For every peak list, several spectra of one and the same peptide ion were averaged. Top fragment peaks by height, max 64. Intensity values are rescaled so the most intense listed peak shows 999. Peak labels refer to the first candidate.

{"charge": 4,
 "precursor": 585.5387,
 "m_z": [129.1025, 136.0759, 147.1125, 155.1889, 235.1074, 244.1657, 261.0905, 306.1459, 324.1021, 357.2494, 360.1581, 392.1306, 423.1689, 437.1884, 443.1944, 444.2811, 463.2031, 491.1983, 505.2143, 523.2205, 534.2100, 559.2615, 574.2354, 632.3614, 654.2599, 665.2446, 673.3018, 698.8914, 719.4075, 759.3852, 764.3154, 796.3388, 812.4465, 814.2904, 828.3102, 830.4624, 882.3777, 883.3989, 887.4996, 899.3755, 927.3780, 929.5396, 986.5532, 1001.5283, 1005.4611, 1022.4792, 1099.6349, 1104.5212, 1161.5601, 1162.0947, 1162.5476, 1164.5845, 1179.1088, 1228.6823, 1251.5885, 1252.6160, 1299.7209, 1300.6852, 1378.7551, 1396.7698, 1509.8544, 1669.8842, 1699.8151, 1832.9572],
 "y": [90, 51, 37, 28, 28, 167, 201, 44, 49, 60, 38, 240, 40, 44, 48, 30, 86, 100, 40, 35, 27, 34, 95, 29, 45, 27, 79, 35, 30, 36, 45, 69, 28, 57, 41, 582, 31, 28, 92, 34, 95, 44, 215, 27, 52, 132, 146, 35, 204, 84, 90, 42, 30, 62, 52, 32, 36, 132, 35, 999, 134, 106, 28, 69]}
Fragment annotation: 147.1125 y1+ +K, 357.2494 y3+ +PL, 444.2811 y4+ +S, 632.3614 y6+ +TS, 830.4624 y8+ +PT, 986.5532 y10+ +GV, 1099.6349 y11+ +L, 1228.6823 y12+ +E, 1299.7209 y13+ +A, 261.0905 b2+ +ME, 392.1306 b3+ +M, 491.1983 b4+ +V, 654.2599 b5+ +Y, 814.2904 b6+ +C(cam), 927.3780 b7+ +L, 129.1025 y1-H2O+, 812.4465 y8-H2O+, 463.2031 a4+, 899.3755 a7+, 360.1581 int EMV, 423.1689 int VYC(cam), 437.1884 int YC(cam)L, 523.2205 int EMVY, 136.0759 imm. Y
Candidate: MEMVYC(cam)LP(ox)AELGVPTTSSPLK (90%) or MEM(ox)VYC(cam)LPAELGVPTTSSPLK (5%)
The doubt is over which residue is modified.
Modifications: carbamidomethylation on C6 and oxidation on P8
Elemental formula: C102H167N23O33S3
Calculated mass: 2338.1259 Da
Protein match: Arginine repressor (argR, P0A6D0)
Position in protein: 63-83
Protein's organism: Escherichia coli

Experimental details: The biological source of the sample is Escherichia coli. MS/MS fragmentation: HCD.